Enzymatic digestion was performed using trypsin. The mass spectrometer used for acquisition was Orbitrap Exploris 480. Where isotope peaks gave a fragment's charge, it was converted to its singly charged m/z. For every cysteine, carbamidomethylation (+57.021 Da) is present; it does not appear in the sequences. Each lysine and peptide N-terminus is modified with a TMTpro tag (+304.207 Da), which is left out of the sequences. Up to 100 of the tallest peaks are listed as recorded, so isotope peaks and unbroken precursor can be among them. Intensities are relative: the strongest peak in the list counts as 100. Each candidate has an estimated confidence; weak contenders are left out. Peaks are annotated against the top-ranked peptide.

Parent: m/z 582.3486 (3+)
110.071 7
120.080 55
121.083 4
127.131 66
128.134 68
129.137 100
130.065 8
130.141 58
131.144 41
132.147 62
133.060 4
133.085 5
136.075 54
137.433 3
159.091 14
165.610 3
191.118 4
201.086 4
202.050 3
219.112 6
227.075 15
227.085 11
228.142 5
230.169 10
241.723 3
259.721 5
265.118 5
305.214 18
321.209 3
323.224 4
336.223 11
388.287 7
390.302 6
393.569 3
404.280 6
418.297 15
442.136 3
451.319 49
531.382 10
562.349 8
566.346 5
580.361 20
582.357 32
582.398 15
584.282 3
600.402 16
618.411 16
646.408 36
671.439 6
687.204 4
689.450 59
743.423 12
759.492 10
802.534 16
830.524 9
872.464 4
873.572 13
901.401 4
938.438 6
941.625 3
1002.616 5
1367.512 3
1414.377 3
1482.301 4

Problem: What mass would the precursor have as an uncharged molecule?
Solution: In daltons, 1744.024, from (m/z − 1.00728) × 3.

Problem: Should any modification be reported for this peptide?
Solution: No reportable modification.

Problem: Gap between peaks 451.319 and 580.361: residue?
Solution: The interval measures 129.042 and matches glutamate (E), residue mass 129.043.

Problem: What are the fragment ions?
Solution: reporter ion = 129.137, reporter ion = 128.134, reporter ion = 127.131, reporter ion = 132.147, b4 = 689.450, reporter ion = 130.141, Imm-Y = 136.075, y1 = 451.319, reporter ion = 131.144, y2 = 580.361, tag ion = 305.214, b5 = 802.534, b3-18 = 600.402, b3 = 618.411, b1 = 418.297, b6 = 873.572, y3 = 743.423, b2 = 531.382, y2-18 = 562.349, a1 = 390.302, b4-18 = 671.439, b7 = 1002.616, int. AE = 201.086, y4 = 872.464

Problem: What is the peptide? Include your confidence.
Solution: LISALAEYEK, 99%

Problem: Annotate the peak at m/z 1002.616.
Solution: m/z 1002.616: b7, the first 7 residues (LISALAE), charge 1+.

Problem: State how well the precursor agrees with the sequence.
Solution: That is an error of -1.6 ppm, since the calculated m/z is 582.3495.

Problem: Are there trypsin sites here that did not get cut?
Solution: Missed cleavages: none.